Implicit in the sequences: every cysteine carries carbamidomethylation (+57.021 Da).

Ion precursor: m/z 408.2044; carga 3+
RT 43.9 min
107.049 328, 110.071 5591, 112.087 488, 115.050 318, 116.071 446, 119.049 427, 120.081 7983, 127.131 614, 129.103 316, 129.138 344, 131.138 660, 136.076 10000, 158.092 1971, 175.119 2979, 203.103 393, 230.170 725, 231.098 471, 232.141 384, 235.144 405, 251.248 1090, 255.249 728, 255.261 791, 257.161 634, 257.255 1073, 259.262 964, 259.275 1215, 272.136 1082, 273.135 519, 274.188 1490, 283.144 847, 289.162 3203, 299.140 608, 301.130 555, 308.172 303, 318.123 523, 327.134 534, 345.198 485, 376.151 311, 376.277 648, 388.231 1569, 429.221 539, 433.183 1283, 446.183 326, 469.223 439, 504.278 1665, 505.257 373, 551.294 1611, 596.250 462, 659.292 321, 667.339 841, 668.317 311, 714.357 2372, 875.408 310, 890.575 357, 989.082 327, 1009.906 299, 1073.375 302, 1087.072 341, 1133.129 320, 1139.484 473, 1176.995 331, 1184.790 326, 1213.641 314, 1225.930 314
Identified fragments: y1 +R at 175.119 | y2 +G at 232.141 | y3 +G at 289.162 | y4 +V at 388.231 | y5 +Y at 551.294 | y6 +Y at 714.357 | y1-17 at 158.092 | y3-17 at 272.136 | int GG at 115.050 | int HY-28 at 273.135 | int YY-28 at 299.140 | int HY at 301.130 | int GIH at 308.172 | int YY at 327.134 | Imm-H at 110.071 | Imm-R-17 at 112.087 | Imm-Y at 136.076
Top hit: NSGIHYYVGGR (confidence 99%)
Error: +1.9 ppm; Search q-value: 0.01

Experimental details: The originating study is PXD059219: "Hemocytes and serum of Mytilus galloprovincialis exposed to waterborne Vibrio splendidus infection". The biological source of the sample is Mytilus galloprovincialis. Sample conditions: run type: fraction series; material: hemocytes; tmt mix: 5 control and 5 Vibrio splendidus infected pools; fraction: high pH fraction 2. Protease: trypsin. Instrument of acquisition: LTQ Orbitrap Elite.